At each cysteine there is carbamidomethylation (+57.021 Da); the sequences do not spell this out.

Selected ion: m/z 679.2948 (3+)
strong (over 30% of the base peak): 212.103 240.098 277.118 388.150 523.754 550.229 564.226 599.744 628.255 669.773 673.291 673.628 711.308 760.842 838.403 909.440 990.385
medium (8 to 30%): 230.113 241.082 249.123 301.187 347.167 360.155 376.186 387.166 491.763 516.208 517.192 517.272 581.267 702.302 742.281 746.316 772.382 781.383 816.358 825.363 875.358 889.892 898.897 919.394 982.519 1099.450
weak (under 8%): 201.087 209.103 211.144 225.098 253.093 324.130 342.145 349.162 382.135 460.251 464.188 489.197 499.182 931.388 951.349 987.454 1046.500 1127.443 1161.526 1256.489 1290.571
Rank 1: QEFE[-18.0106]VMEDHAGTYGLGDR
Confidence: medium
Competing matches: QEFEVME[-18.0106]DHAGTYGLGDR (very low)
The doubt is over which residue is modified.
Precursor neutral mass: 2034.863 Da
Annotation (best match): y8 838.403 | b9^2 564.226 | b8 990.385 | y9 909.440 | b11^2 628.255 | b2-H2O 240.098 | precursor-NH3^3 673.628 | internal EF 277.118 | b12-H2O^2 669.773 | y13^2 711.308 | b10^2 599.744 | precursor-H2O^3 673.291 | y14^2 760.842 | y10^2 523.754 | b3-NH3 388.150 | b4 516.208 | y5 517.272 | y11^2 581.267 | b7 875.358 | y15^2 816.358 | b6 746.316 | y7 781.383 | y13-H2O^2 702.302 | b3-H2O 387.166 | y16^2 889.892 | a9 1099.450 | y3 347.167 | internal EF-CO 249.123 | a2 230.113 | internal VME 360.155 | b2-NH3 241.082 | internal DH 253.093 | y10 1046.500 | internal HA 209.103 | internal DH-CO 225.098 | y11 1161.526 | b17^2 931.388 | b9 1127.443 | y4 460.251 | b4-NH3 499.182 | internal DHA 324.130 | internal EDH 382.135 | internal E[-18.0106]VM 342.145 | y12 1290.571

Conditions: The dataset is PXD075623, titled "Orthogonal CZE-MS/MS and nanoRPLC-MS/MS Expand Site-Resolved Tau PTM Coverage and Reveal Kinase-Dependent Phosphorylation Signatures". The origin of the sample is Homo sapiens. FASP digestion: DTT reduction, iodoacetamide alkylation, overnight trypsin; CZE-MS/MS or nanoRPLC (C18, 70 min gradient) coupled to Orbitrap Exploris 480, DDA; search with variable phosphorylation, ptmRS localization. The sample: material: recombinant tau protein; treatment: GSK3β in vitro phosphorylation; tau isoform: 2N4R. enzyme=trypsin. The spectra come from Orbitrap Exploris 480, and fragmentation was by HCD.